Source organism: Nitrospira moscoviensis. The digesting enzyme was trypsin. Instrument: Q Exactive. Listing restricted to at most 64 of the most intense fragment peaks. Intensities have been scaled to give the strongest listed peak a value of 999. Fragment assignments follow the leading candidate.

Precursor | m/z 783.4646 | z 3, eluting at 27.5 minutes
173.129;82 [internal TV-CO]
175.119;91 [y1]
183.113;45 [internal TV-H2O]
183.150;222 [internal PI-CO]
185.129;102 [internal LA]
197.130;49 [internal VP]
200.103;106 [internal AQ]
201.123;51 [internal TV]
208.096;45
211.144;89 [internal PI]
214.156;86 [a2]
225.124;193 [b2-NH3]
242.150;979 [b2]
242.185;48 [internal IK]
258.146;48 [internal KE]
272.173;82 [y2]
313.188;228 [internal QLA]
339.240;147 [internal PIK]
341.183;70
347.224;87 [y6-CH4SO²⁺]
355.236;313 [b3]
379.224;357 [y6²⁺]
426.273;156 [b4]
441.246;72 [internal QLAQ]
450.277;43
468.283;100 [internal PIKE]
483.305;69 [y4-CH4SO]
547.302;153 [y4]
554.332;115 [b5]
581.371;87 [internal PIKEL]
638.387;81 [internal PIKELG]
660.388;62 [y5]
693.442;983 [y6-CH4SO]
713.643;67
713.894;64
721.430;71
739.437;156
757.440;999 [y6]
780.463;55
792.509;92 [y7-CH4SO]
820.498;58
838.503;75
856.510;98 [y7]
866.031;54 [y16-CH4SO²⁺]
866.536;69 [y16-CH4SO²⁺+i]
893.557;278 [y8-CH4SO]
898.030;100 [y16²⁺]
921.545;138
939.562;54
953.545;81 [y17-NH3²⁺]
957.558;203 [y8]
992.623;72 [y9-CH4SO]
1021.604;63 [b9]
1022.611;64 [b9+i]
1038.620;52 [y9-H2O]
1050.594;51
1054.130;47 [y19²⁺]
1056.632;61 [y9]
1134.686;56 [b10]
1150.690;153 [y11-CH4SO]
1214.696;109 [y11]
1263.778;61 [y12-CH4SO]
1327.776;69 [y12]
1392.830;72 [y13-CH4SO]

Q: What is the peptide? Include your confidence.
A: IQLAQPIKELGTVTVPIKM(ox)PR, 0.99

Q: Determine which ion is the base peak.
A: What appears at m/z 757.440 is y6, namely the last 6 residues (PIKMPR), charge 1+.